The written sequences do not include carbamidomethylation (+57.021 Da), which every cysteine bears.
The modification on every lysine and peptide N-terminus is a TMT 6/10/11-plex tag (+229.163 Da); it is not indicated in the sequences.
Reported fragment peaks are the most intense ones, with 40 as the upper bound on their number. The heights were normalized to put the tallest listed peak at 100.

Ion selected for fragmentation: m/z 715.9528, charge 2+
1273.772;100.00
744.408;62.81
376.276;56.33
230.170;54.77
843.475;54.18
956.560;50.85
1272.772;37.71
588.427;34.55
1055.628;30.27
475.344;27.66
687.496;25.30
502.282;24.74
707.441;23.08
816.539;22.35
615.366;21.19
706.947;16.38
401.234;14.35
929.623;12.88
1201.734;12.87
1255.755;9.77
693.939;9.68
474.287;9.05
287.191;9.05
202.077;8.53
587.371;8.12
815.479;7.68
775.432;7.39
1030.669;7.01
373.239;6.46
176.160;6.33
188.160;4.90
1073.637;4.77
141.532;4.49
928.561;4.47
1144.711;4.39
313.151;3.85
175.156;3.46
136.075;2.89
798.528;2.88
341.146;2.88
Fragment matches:
376.276 → y1
475.344 → y2
588.427 → y3
687.496 → y4
816.539 → y5
929.623 → y6
1030.669 → y7
1144.711 → y8
287.191 → b1
401.234 → b2
502.282 → b3
615.366 → b4
744.408 → b5
843.475 → b6
956.560 → b7
1055.628 → b8
798.528 → y5-H2O
373.239 → a2
474.287 → a3
587.371 → a4
815.479 → a6
928.561 → a7
706.947 → precursor-H2O++
707.441 → precursor-NH3++
230.170 → cleaved tag
Proposed sequence: GNTLEVLVK
How sure: firm, 99%
Next best: none found
Cleavages seen: 8 of 8
Protein: 2Fe-2S iron-sulfur cluster binding domain-containing protein (EU348_20020, A0A411DSN3)
Residues the ladder does not order: none

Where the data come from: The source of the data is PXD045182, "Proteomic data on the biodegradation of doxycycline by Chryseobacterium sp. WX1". Species of origin: Chryseobacterium sp. P567. Sample conditions: strain: WX1; material: cells; time: 24 h; medium: doxycycline degradation medium. The proteins underwent trypsin digestion. Precursors were fragmented using HCD; instrument: Orbitrap Exploris 480.